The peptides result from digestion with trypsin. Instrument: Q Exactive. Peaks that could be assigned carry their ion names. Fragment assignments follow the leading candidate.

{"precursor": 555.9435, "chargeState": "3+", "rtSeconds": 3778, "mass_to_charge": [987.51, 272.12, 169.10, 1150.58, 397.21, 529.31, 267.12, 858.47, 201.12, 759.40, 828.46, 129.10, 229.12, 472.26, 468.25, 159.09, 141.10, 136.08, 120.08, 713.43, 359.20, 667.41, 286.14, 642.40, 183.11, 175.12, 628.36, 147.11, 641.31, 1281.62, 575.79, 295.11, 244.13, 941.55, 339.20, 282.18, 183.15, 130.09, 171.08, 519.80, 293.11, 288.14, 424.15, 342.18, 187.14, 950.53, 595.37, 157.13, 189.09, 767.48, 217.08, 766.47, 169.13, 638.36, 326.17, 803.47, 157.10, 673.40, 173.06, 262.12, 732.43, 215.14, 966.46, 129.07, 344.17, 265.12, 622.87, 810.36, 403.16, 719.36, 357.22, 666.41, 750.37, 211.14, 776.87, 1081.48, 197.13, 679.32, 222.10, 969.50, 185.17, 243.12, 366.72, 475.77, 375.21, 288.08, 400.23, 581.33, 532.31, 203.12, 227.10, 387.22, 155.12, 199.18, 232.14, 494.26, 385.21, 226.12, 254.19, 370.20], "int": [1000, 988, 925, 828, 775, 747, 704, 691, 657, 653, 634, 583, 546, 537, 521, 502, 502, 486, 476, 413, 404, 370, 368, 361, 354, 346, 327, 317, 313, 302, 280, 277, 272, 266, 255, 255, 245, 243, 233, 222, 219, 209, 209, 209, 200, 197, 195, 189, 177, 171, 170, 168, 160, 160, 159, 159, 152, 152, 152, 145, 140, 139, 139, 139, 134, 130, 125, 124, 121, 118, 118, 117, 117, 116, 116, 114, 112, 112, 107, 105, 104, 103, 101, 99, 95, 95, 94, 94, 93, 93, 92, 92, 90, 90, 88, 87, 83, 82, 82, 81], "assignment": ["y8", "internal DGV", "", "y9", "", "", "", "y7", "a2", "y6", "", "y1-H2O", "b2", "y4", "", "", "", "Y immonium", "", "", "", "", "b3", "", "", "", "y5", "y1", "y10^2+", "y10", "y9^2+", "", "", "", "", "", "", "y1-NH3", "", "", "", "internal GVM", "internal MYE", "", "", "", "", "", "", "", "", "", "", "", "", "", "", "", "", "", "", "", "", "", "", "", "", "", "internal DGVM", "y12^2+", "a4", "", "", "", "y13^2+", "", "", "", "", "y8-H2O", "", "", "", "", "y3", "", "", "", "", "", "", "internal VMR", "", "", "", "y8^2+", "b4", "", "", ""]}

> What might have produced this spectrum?
IDGVMYEVMRPPMK 0.99

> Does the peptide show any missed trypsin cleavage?
The peptide contains none.

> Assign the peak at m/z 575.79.
m/z 575.79 = y9^2+; the last 9 residues (YEVMRPPMK), charge 2+.

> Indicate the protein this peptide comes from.
Type IV pilus assembly ATPase PilB (pilB, Q1D098), residues 213 to 226.

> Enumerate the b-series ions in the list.
b2, b3 and b4.